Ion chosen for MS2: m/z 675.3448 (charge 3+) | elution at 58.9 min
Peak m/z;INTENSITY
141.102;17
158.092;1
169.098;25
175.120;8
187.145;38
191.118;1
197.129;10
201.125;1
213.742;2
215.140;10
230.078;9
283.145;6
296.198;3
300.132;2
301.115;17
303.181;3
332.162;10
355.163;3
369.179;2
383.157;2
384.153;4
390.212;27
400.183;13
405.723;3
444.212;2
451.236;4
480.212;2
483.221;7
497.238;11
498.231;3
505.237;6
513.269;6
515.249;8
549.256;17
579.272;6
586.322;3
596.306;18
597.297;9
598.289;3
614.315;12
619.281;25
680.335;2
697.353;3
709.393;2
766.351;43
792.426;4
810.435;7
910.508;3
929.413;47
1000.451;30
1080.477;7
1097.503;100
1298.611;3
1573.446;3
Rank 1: TINN(deam)AVITVPAYFNDSQR (50%); or TIN(deam)NAVITVPAYFNDSQR (50%)
Neutral mass: 2023.013 Da
Labelled peaks, taking the likeliest candidate: 175.120 is y1; 303.181 is y2; 390.212 is y3; 505.237 is y4; 619.281 is y5; 766.351 is y6; 929.413 is y7; 1000.451 is y8; 1097.503 is y9; 549.256 is y9²⁺; 215.140 is b2; 444.212 is b4; 515.249 is b5; 614.315 is b6; 158.092 is y1-NH3; 1080.477 is y9-NH3; 197.129 is b2-H2O; 497.238 is b5-H2O; 596.306 is b6-H2O; 709.393 is b7-H2O; 810.435 is b8-H2O; 187.145 is a2; 586.322 is a6; 141.102 is int(PA-CO); 169.098 is int(PA); 201.125 is int(TV); 230.078 is int(NN(deam)); 301.115 is int(NN(deam)A); 332.162 is int(PAY); 400.183 is int(NN(deam)AV)

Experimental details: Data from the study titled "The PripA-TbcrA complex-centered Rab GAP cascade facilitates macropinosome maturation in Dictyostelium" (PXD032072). The sample was obtained from Dictyostelium discoideum. enzyme=trypsin. MS2 spectra: HCD, acquired on Q Exactive.